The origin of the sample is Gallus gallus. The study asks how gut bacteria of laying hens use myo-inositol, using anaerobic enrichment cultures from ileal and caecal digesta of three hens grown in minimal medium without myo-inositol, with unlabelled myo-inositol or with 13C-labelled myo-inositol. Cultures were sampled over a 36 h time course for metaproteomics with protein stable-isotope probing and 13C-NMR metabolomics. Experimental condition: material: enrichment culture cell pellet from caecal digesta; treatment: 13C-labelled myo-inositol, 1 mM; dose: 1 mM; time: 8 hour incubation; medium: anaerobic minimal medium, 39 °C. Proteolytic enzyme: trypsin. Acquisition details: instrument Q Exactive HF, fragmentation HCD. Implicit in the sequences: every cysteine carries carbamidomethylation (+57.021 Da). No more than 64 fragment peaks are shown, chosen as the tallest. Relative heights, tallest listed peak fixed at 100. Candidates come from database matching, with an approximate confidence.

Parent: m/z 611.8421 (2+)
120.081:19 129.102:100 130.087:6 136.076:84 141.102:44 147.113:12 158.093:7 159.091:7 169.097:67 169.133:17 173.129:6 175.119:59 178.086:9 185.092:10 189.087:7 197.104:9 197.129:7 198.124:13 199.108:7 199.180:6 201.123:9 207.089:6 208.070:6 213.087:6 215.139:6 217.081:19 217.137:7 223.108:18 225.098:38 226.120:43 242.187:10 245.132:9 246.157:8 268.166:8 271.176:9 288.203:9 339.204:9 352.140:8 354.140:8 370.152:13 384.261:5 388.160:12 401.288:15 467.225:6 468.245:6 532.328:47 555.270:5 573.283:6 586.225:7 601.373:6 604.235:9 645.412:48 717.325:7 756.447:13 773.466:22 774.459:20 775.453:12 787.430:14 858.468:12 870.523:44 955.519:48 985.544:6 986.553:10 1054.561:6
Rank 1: APVPAGELLEAR - 99%
Modifications: none | Molecular formula: C54H91N15O17 | Monoisotopic mass: 1221.6717 Da | Species: Gallus gallus | Order not shown by the fragments: A1-P2, G6-E10
Interpreted peaks:
120.081 19 unknown
129.102 100 unknown
130.087 6 unknown
136.076 84 unknown
141.102 44 a2
147.113 12 unknown
158.093 7 y1-17
159.091 7 unknown
169.097 67 b2
169.133 17 unknown
173.129 6 unknown
175.119 59 y1
178.086 9 unknown
185.092 10 unknown
189.087 7 unknown
197.104 9 unknown
197.129 7 unknown
198.124 13 unknown
199.108 7 unknown
199.180 6 unknown
201.123 9 unknown
207.089 6 unknown
208.070 6 unknown
213.087 6 unknown
215.139 6 unknown
217.081 19 unknown
217.137 7 unknown
223.108 18 unknown
225.098 38 unknown
226.120 43 internal PAG
242.187 10 unknown
245.132 9 unknown
246.157 8 y2
268.166 8 b3
271.176 9 unknown
288.203 9 unknown
339.204 9 unknown
352.140 8 unknown
354.140 8 unknown
370.152 13 unknown
384.261 5 unknown
388.160 12 unknown
401.288 15 unknown
467.225 6 unknown
468.245 6 internal PAGEL
532.328 47 unknown
555.270 5 unknown
573.283 6 unknown
586.225 7 unknown
601.373 6 unknown
604.235 9 unknown
645.412 48 unknown
717.325 7 unknown
756.447 13 unknown
773.466 22 unknown
774.459 20 unknown
775.453 12 unknown
787.430 14 y7
858.468 12 y8
870.523 44 unknown
955.519 48 y9
985.544 6 unknown
986.553 10 unknown
1054.561 6 unknown
Probable second peptide in the scan: YSHSELKDPQIMLLR, charge 3, m/z 610.66; its peaks: 288.20: y2, 388.16: b3, 401.29: y3, 532.33: y4, 604.24: b5, 645.41: y5, 717.33: b6, 773.47: y6, 870.52: y7, 985.54: y8